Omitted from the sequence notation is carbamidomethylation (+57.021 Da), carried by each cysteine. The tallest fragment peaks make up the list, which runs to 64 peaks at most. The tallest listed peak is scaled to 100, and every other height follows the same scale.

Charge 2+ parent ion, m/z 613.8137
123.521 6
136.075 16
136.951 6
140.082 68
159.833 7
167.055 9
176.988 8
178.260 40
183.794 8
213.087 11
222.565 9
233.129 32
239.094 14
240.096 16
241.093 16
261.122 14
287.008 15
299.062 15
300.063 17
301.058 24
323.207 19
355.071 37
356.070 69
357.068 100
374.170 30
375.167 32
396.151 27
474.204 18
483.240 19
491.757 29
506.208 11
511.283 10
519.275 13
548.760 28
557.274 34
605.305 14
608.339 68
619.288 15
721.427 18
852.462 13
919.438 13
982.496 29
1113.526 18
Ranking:
1) INM[+15.9949]MLANLYK, high
Monoisotopic mass: 1225.6199 Da; Intensity explained: 26%; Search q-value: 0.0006; Source protein: Anaphase-promoting complex subunit 7 (Anapc7, Q9WVM3); Position in protein: 137-146; Taxon: Mus musculus; Observed mass: 1225.613 Da; Order not shown by the fragments: N2-M3, A6-K10
Marked peaks: 608.339 y5, 557.274 y9 2+, 375.167 b3, 548.760 y9-NH3 2+, 1113.526 y9, 721.427 y6, 136.075 imm Y, 619.288 b5, 605.305 prec-NH3 2+, 852.462 y7, 506.208 b4

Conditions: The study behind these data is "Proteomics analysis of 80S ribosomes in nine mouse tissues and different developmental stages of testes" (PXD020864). Sampled organism(s): Mus musculus. The sample: material: kidney; time: adult; extract: 80S ribosome (monosome) proteins. Peptides were generated by digestion with trypsin. How were the spectra acquired? On Orbitrap Fusion Lumos, using HCD.